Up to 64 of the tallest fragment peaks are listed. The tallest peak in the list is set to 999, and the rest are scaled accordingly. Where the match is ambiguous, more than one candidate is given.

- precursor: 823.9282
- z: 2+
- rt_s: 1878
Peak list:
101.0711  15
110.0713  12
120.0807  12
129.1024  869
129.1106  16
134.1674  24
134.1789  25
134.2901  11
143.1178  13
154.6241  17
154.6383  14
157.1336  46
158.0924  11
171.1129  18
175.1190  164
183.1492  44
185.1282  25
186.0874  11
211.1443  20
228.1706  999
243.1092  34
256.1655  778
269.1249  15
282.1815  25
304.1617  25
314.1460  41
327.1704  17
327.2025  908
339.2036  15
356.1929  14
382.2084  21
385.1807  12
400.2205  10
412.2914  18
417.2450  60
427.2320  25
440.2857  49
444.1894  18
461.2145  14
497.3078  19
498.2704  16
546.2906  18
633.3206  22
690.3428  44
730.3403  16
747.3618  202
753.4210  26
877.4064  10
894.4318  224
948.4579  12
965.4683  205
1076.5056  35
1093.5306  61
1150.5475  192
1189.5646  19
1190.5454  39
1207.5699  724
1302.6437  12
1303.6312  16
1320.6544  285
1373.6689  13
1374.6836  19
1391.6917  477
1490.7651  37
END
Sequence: (+57.02)-VVAIGGQAFGGSELER - probable
Modified residues: carbamidomethylation on the N-terminus
Elemental formula: C71H115N21O24
Theoretical neutral mass: 1645.8424 Da
Precursor mass error: -0.3 ppm
Intensity explained: 95%
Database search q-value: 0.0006
Order not shown by the fragments: none
Ion assignments: imm(Q) at 101.0711, imm(F) at 120.0807, a1 at 129.1024, int. VA-CO at 143.1178, int. AI-CO at 157.1336, y1-NH3 at 158.0924, int. VA at 171.1129, y1 at 175.1190, int. AI at 185.1282, int. GQ at 186.0874, a2 at 228.1706, int. GGQ at 243.1092, b2 at 256.1655, y2 at 304.1617, int. GGQA at 314.1460, b3 at 327.2025, int. IGGQ at 356.1929, y3-NH3 at 400.2205, a4 at 412.2914, y3 at 417.2450, b4 at 440.2857, b5 at 497.3078, y4 at 546.2906, y5 at 633.3206, y6 at 690.3428, y7-NH3 at 730.3403, y7 at 747.3618, b8 at 753.4210, y8-NH3 at 877.4064, y8 at 894.4318, y9 at 965.4683, y10-NH3 at 1076.5056, y10 at 1093.5306, y11 at 1150.5475, y12-H2O at 1189.5646, y12-NH3 at 1190.5454, y12 at 1207.5699, y13-H2O at 1302.6437, y13-NH3 at 1303.6312, y13 at 1320.6544, y14-H2O at 1373.6689, y14-H2O isotope at 1374.6836, y14 at 1391.6917, y15 at 1490.7651

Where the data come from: Sample from Methylomonas sp. Cell lysate proteins (100 µg) in TEAB reduced with DTT, alkylated with IAA, trypsin-digested, desalted on Oasis HLB; nanoLC on PepMap C18 50 cm, 130 min gradient; Q Exactive Plus positive mode, data-dependent top 12. Recorded for this sample: strain: DH-1; material: cells; medium: nitrate mineral salts medium with 20% methane. Digestion enzyme: trypsin. The measurements used Q Exactive Plus as the mass spectrometer and HCD for fragmentation.